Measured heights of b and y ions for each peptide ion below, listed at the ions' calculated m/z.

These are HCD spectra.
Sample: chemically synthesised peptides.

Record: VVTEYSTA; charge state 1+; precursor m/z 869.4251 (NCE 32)
(191.103 0.41) "y2"
(199.144 1.00) "b2"
(278.135 0.13) "y3"
(300.192 0.62) "b3"
(429.234 0.81) "b4"
(441.198 0.16) "y4"
(592.298 0.19) "b5"

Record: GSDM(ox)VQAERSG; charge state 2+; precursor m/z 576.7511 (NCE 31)
(145.061 0.08) "b2"
(163.071 0.03) "y2"
(260.088 0.25) "b3"
(319.172 0.20) "y3"
(407.123 0.35) "b4"
(447.211 0.09) "y8 2+"
(448.215 0.25) "y4"
(495.719 0.08) "b9 2+"
(506.192 0.17) "b5"
(519.252 0.69) "y5"
(634.250 0.05) "b6"
(647.311 1.00) "y6"
(705.287 0.03) "b7"
(746.379 0.50) "y7"
(893.415 0.08) "y8"

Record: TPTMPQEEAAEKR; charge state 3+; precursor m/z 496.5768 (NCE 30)
(152.111 0.01) "y2 2+"
(175.119 0.06) "y1"
(199.108 0.16) "b2"
(252.150 0.03) "y4 2+"
(287.669 0.08) "y5 2+"
(300.155 0.05) "b3"
(303.214 0.12) "y2"
(352.190 0.03) "y6 2+"
(416.712 0.02) "y7 2+"
(431.196 0.08) "b4"
(432.257 0.06) "y3"
(480.741 0.03) "y8 2+"
(503.294 0.16) "y4"
(528.249 0.01) "b5"
(529.267 1.00) "y9 2+"
(574.331 0.24) "y5"
(594.788 0.19) "y10 2+"
(645.311 0.15) "y11 2+"
(656.307 0.06) "b6"
(657.306 0.01) "b12 2+"
(693.838 0.07) "y12 2+"
(703.373 0.14) "y6"
(785.350 0.04) "b7"
(832.416 0.16) "y7"
(914.392 0.01) "b8"
(960.474 0.04) "y8"
(1057.527 0.13) "y9"

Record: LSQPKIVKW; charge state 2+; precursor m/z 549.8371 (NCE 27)
(201.123 0.13) "b2"
(205.097 0.61) "y1"
(329.182 0.07) "b3"
(333.192 0.32) "y2"
(385.750 0.04) "y6 2+"
(432.261 0.09) "y3"
(447.792 0.11) "b8 2+"
(449.779 0.11) "y7 2+"
(493.295 0.36) "y8 2+"
(545.345 0.05) "y4"
(554.330 0.07) "b5"
(667.414 0.26) "b6"
(673.440 0.05) "y5"
(766.482 0.61) "b7"
(770.492 1.00) "y6"
(894.577 0.36) "b8"
(898.551 0.06) "y7"
(985.583 0.12) "y8"

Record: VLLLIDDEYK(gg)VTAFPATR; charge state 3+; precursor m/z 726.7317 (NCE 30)
(175.119 0.07) "y1"
(213.160 0.88) "b2"
(222.632 0.04) "y4 2+"
(276.167 0.02) "y2"
(296.166 0.03) "y5 2+"
(326.244 0.51) "b3"
(347.204 0.03) "y3"
(439.328 0.21) "b4"
(444.257 0.90) "y4"
(552.412 0.04) "b5"
(552.812 0.07) "y9 2+"
(591.325 0.54) "y5"
(634.343 0.08) "y10 2+"
(662.362 0.49) "y6"
(698.865 0.02) "y11 2+"
(756.378 0.06) "y12 2+"
(763.410 1.00) "y7"
(813.892 0.12) "y13 2+"
(862.478 0.55) "y8"
(870.434 0.25) "y14 2+"
(911.508 0.04) "b8"
(926.976 0.21) "y15 2+"
(983.518 0.18) "y16 2+"
(1040.060 0.02) "y17 2+"
(1104.616 0.16) "y9"
(1267.679 0.08) "y10"
(1396.722 0.03) "y11"
(1626.776 0.03) "y13"

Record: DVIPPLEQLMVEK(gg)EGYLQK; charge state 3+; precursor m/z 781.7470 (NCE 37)
(147.113 0.15) "y1"
(215.103 1.00) "b2"
(275.171 0.22) "y2"
(328.187 0.13) "b3"
(388.255 0.22) "y3"
(425.239 0.03) "b4"
(490.264 0.05) "y7 2+"
(551.319 0.11) "y4"
(608.340 0.40) "y5"
(737.383 0.31) "y6"
(960.001 0.04) "y15 2+"
(979.521 0.22) "y7"
(1008.527 0.42) "y16 2+"
(1108.563 0.23) "y8"
(1207.632 0.16) "y9"
(1338.672 0.15) "y10"
(1451.756 0.06) "y11"
(1579.815 0.04) "y12"

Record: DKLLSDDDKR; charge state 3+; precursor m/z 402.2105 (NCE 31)
(152.111 0.05) "y2 2+"
(175.119 0.21) "y1"
(209.624 0.63) "y3 2+"
(244.129 0.27) "b2"
(267.138 0.31) "y4 2+"
(303.214 0.64) "y2"
(324.651 0.10) "y5 2+"
(357.213 0.20) "b3"
(368.167 0.55) "y6 2+"
(418.241 0.17) "y3"
(424.709 0.59) "y7 2+"
(470.297 0.10) "b4"
(481.251 0.39) "y8 2+"
(533.268 0.23) "y4"
(557.329 0.03) "b5"
(672.356 0.05) "b6"
(735.327 1.00) "y6"
(787.383 0.03) "b7"
(848.411 0.20) "y7"

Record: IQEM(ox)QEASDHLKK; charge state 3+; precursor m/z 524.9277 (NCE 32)
(147.113 0.39) "y1"
(242.150 0.72) "b2"
(263.179 0.12) "y4 2+"
(275.208 0.32) "y2"
(364.208 0.05) "y6 2+"
(371.193 0.12) "b3"
(388.292 0.14) "y3"
(399.727 0.15) "y7 2+"
(518.228 0.12) "b4"
(525.351 0.42) "y4"
(528.278 0.15) "y9 2+"
(601.795 0.42) "y10 2+"
(640.378 0.18) "y5"
(646.286 0.05) "b5"
(666.317 1.00) "y11 2+"
(713.835 0.15) "b12 2+"
(727.410 0.58) "y6"
(730.346 0.61) "y12 2+"
(798.447 0.73) "y7"
(927.489 0.35) "y8"
(1055.548 0.24) "y9"
(1185.484 0.04) "b10"

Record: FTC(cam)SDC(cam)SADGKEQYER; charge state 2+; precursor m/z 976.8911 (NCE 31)
(175.119 0.26) "y1"
(249.123 0.07) "b2"
(304.162 0.09) "y2"
(409.154 0.12) "b3"
(467.225 0.21) "y3"
(595.283 0.23) "y4"
(611.213 0.21) "b5"
(671.788 0.21) "y11 2+"
(724.326 0.35) "y5"
(729.302 0.09) "y12 2+"
(772.818 0.07) "y13 2+"
(852.833 0.79) "y14 2+"
(903.357 0.49) "y15 2+"
(909.442 1.00) "y7"
(1024.469 0.37) "y8"
(1044.340 0.07) "b9"
(1095.506 0.35) "y9"
(1182.539 0.42) "y10"
(1342.569 0.23) "y11"
(1544.628 0.23) "y13"

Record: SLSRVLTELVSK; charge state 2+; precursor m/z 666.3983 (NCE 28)
(147.113 0.24) "y1"
(201.123 0.04) "b2"
(234.145 1.00) "y2"
(333.213 0.21) "y3"
(443.753 0.13) "b8 2+"
(444.257 0.08) "b4"
(446.297 0.20) "y4"
(500.295 0.14) "b9 2+"
(543.325 0.03) "b5"
(549.830 0.05) "b10 2+"
(566.340 0.03) "y10 2+"
(575.340 0.04) "y5"
(593.346 0.09) "b11 2+"
(656.409 0.08) "b6"
(676.388 0.07) "y6"
(757.457 0.06) "b7"
(789.472 0.04) "y7"
(886.499 0.44) "b8"
(888.540 0.01) "y8"
(999.583 0.47) "b9"
(1098.652 0.73) "b10"
(1185.684 0.19) "b11"

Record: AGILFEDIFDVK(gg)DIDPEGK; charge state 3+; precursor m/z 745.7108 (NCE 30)
(129.066 0.03) "b2"
(147.113 0.03) "y1"
(204.134 0.21) "y2"
(242.150 0.80) "b3"
(333.177 0.03) "y3"
(355.234 0.17) "b4"
(430.230 1.00) "y4"
(502.302 0.05) "b5"
(508.256 0.13) "y8 2+"
(545.257 0.27) "y5"
(557.791 0.10) "y9 2+"
(615.304 0.05) "y10 2+"
(631.345 0.02) "b6"
(658.341 0.14) "y6"
(688.838 0.12) "y11 2+"
(745.380 0.10) "y12 2+"
(746.372 0.08) "b7"
(773.368 0.32) "y7"
(802.894 0.10) "y13 2+"
(859.456 0.03) "b8"
(867.415 0.18) "y14 2+"
(940.949 0.36) "y15 2+"
(997.491 0.19) "y16 2+"
(1015.505 0.25) "y8"
(1016.499 0.11) "b17 2+"
(1114.574 0.10) "y9"
(1121.551 0.01) "b10"
(1229.601 0.17) "y10"
(1376.669 0.19) "y11"
(1489.753 0.02) "y12"
(1604.780 0.03) "y13"

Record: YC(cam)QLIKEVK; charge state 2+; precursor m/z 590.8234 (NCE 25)
(147.113 0.55) "y1"
(246.181 1.00) "y2"
(324.101 0.82) "b2"
(375.224 0.18) "y3"
(429.276 0.08) "y7 2+"
(452.160 0.30) "b3"
(468.236 0.12) "b7 2+"
(503.319 0.40) "y4"
(509.292 0.94) "y8 2+"
(517.771 0.04) "b8 2+"
(565.244 0.35) "b4"
(616.403 0.41) "y5"
(678.328 0.21) "b5"
(729.487 0.41) "y6"
(806.423 0.03) "b6"
(857.545 0.82) "y7"
(935.466 0.61) "b7"
(1017.576 0.11) "y8"
(1034.534 0.34) "b8"

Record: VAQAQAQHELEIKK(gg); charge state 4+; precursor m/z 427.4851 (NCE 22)
(171.113 0.59) "b2"
(251.671 0.05) "y3 2+"
(261.156 0.06) "y1"
(299.171 0.13) "b3"
(370.208 0.04) "b4"
(389.251 0.06) "y2"
(403.891 0.01) "y9 3+"
(446.577 0.04) "y10 3+"
(470.256 0.21) "y11 3+"
(482.236 0.03) "b9 2+"
(498.267 0.03) "b5"
(502.335 0.10) "y3"
(505.785 0.19) "y7 2+"
(512.943 0.43) "y12 3+"
(536.622 0.41) "y13 3+"
(569.814 0.07) "y8 2+"
(603.299 0.02) "b11 2+"
(605.333 0.49) "y9 2+"
(631.377 0.08) "y4"
(669.362 0.24) "y10 2+"
(704.881 1.00) "y11 2+"
(744.461 0.08) "y5"
(768.910 0.03) "y12 2+"
(873.504 0.05) "y6"